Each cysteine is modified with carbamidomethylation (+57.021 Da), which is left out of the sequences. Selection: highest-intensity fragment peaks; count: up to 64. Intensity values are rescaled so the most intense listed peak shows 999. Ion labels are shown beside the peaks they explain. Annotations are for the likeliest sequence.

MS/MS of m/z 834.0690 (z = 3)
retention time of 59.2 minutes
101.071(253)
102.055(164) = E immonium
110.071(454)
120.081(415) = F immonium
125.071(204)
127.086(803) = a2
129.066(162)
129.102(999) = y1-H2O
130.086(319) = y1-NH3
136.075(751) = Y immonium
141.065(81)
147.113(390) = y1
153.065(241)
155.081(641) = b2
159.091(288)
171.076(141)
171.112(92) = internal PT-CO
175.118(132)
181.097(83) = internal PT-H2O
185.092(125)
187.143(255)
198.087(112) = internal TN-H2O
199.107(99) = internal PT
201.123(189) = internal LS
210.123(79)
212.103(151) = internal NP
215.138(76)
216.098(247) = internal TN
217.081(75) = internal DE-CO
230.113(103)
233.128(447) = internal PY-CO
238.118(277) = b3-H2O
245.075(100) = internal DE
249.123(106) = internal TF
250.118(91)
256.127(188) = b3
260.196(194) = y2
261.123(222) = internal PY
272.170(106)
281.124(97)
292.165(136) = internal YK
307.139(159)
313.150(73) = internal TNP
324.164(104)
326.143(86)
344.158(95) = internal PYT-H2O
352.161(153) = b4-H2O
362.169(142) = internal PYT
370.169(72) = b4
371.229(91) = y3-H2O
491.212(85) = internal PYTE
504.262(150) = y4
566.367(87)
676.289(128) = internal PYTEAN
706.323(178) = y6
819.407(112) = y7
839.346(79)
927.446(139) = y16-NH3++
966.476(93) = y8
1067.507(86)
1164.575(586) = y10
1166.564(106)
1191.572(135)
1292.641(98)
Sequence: (+26)-GATNPYTEANYKPTFLSDDELK - 0.85
PTMs: an acetaldehyde adduct on the N-terminus; Calculated monoisotopic mass: 2499.1805 Da; Matched intensity: 71%; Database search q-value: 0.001; Protein match: Basic helix-loop-helix ARNT-like protein 1 (BMAL1, O00327)

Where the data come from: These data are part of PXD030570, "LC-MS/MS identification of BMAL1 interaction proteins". The origin of the sample is Homo sapiens. Proteins were cut into peptides with trypsin. Instrument and fragmentation method: Q Exactive, HCD.